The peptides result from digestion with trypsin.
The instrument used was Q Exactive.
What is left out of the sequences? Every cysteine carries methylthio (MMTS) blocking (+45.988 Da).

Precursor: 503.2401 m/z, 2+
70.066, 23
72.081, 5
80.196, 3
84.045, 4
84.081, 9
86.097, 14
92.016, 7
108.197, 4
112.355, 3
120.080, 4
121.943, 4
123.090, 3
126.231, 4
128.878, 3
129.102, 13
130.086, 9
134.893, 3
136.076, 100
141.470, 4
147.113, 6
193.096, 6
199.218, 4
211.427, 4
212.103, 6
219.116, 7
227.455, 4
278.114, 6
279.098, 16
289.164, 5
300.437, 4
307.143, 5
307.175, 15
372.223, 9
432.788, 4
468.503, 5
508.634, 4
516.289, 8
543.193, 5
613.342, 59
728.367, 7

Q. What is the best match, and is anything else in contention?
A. GGYDPNLNR
How sure: 98%

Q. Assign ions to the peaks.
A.
- 136.08: imm Y
- 613.34: y5+
- 70.07: imm P
- 279.10: internal YD
- 307.18: y5++
- 86.10: imm L/I
- 516.29: y4+
- 728.37: y6+
- 278.11: b3+
- 212.10: internal PN
- 289.16: y2+

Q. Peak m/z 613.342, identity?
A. The m/z 613.342 peak is y5+, meaning the last 5 residues (PNLNR), charge 1+.

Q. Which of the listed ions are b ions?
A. b3.

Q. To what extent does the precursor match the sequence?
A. From the calculated m/z, 503.2411, an error of -1.9 ppm follows.

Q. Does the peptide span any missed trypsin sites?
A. None.